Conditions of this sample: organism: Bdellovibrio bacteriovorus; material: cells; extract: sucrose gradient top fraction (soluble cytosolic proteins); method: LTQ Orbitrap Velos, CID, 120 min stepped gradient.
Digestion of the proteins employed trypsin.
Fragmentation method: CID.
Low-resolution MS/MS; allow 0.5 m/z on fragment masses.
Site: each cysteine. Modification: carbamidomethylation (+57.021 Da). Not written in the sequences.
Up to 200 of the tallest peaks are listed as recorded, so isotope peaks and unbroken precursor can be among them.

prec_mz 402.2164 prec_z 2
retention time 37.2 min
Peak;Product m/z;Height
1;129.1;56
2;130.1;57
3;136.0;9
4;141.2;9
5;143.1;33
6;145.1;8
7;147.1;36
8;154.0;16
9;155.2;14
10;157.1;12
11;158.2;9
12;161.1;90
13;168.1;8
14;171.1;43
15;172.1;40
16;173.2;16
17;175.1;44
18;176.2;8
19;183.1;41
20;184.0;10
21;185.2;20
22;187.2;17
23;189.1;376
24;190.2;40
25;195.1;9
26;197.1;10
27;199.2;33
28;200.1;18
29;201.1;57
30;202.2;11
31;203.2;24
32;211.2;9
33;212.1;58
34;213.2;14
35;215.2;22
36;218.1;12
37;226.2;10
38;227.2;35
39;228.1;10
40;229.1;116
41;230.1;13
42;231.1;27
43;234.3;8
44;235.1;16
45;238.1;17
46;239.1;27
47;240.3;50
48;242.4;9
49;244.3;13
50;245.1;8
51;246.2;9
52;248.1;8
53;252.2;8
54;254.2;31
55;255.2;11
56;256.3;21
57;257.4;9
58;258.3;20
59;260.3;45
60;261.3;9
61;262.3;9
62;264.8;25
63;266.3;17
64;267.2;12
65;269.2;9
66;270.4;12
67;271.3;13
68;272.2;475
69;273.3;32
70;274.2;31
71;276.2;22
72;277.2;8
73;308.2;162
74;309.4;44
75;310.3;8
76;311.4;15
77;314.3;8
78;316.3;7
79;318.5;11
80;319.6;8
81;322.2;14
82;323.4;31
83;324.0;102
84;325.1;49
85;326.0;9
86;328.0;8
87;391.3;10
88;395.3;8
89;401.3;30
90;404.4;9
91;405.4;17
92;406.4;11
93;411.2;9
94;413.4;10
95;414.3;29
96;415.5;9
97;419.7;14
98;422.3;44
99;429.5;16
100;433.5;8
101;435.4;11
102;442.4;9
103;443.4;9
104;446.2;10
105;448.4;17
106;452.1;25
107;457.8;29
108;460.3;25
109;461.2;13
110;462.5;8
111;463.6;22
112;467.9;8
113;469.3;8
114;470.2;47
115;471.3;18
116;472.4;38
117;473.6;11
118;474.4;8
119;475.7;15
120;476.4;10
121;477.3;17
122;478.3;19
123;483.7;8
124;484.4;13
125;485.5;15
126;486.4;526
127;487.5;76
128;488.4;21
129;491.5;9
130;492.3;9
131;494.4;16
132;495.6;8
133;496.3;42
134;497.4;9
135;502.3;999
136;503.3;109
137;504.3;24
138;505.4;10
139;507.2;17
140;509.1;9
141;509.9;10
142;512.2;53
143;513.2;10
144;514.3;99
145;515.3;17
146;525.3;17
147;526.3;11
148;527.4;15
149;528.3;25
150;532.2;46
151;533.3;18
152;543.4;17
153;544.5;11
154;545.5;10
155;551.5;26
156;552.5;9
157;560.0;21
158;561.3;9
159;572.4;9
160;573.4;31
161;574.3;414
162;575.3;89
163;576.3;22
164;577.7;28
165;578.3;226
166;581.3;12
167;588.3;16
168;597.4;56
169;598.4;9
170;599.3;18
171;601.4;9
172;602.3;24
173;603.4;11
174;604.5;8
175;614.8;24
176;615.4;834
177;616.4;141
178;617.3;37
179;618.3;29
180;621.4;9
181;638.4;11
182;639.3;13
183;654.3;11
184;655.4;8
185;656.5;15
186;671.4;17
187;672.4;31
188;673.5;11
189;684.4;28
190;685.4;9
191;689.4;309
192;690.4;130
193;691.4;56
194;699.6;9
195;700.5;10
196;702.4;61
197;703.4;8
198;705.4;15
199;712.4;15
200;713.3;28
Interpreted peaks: 175.1 is y1+ +R | 272.2 is y2+ +P | 502.3 is y4+ +TE | 615.4 is y5+ +L | 308.2 is y5++ | 702.4 is y6+ +S | 189.1 is b2+ +TS | 532.2 is b5+ +LTE | 254.2 is y2-H2O+ | 597.4 is y5-H2O+ | 684.4 is y6-H2O+ | 171.1 is b2-H2O+ | 514.3 is b5-H2O+ | 161.1 is a2+ | 503.3 is y4+ isotope | 515.3 is b5-H2O+ isotope | 533.3 is b5+ isotope | 598.4 is y5-H2O+ isotope | 616.4 is y5+ isotope | 685.4 is y6-H2O+ isotope | 703.4 is y6+ isotope
Peptide call: TSLTEPR
Est. probability: 90%
Modifications: none
Theoretical neutral mass: 802.4185 Da
Precursor error: -0.3 ppm
Share of listed intensity explained: 42%
From protein: FecR protein domain-containing protein (Bd3031, Q6MIW4)
Protein positions: 318-324
Measured neutral mass: 802.418 Da
Order not shown by the fragments: T4-E5